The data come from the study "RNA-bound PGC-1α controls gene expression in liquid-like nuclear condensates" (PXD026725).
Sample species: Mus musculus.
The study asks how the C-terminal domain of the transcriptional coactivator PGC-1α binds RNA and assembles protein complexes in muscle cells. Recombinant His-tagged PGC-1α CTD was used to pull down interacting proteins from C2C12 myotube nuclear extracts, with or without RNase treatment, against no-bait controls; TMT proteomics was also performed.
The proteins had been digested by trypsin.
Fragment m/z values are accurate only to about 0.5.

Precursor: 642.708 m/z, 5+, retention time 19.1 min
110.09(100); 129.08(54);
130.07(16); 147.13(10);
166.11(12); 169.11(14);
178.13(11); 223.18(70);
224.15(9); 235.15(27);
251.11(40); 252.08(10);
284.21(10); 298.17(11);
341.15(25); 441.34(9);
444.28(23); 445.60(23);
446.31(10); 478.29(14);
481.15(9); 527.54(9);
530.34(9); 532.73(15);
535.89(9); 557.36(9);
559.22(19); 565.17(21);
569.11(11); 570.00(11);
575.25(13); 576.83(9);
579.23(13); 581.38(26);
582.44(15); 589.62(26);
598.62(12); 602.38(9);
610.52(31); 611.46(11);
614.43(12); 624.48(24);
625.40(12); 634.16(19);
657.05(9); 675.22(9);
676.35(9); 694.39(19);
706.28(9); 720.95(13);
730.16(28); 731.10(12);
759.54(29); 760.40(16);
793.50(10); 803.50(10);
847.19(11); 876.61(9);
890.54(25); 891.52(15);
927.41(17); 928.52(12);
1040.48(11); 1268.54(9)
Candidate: HISEDC[+57.0215]KVAHPQDPHHSSEKPVIHC[+57.0215]HK (confidence 99%)
Monoisotopic mass: 3208.5043 Da
Matched intensity: 46%
Bonds covered: 12 of 26
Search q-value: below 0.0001
Protein match: Actin-binding LIM protein 1 (Ablim1, E9Q9C1)
Position in protein: 12-38
Species: Mus musculus
Precursor neutral mass: 3208.504 Da
Residues the ladder does not order: H1-I2, S3-A9, P11-D13, P14-H15, H16-K20
Ions assigned:
immonium H 110.09
a2 223.18
y1-18 129.08
b2 251.11
b13(2+) 759.54
y12(2+) 730.16
y4 581.38
b10(2+) 589.62
y7 890.54
y3 444.28
y5 694.39
y7 13C 891.52
y14(2+) 847.19
b9 1040.48
y6 793.50
y2 284.21
y1 147.13
b15(2+) 876.61